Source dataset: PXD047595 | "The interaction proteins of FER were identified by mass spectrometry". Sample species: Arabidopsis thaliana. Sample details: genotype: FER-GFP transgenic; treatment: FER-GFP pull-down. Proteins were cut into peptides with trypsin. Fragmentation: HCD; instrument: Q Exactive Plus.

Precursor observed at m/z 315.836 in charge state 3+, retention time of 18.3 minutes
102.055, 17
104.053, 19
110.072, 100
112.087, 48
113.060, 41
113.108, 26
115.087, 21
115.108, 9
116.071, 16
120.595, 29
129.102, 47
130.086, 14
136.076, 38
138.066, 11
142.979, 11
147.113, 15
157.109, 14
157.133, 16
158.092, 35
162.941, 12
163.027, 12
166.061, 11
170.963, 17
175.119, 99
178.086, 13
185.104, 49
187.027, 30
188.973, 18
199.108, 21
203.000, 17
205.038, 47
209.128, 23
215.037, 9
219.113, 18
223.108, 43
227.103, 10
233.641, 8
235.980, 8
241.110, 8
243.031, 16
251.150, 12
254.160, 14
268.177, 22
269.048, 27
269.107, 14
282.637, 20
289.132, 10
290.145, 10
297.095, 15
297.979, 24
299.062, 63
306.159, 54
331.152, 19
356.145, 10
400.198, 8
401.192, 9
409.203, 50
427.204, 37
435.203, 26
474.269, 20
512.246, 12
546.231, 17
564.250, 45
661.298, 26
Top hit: KRPEEMR (99%)
Modifications: none
Elemental formula: C38H68N14O12S
Matched intensity: 34%
Cleavages seen: 6 of 6
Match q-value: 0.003
Neutral mass: 944.486 Da
Residues the ladder does not order: none
Annotation:
imm E 102.055
imm M 104.053
imm R-NH3 112.087
y1-H2O 157.109
y1-NH3 158.092
y1 175.119
b2-NH3 268.177
y2-NH3 289.132
y2 306.159
y5 2+ 331.152
int(PEE) 356.145
y6-H2O 2+ 400.198
y6 2+ 409.203
y3 435.203
int(RPEE) 512.246
y4-H2O 546.231
y4 564.250
y5 661.298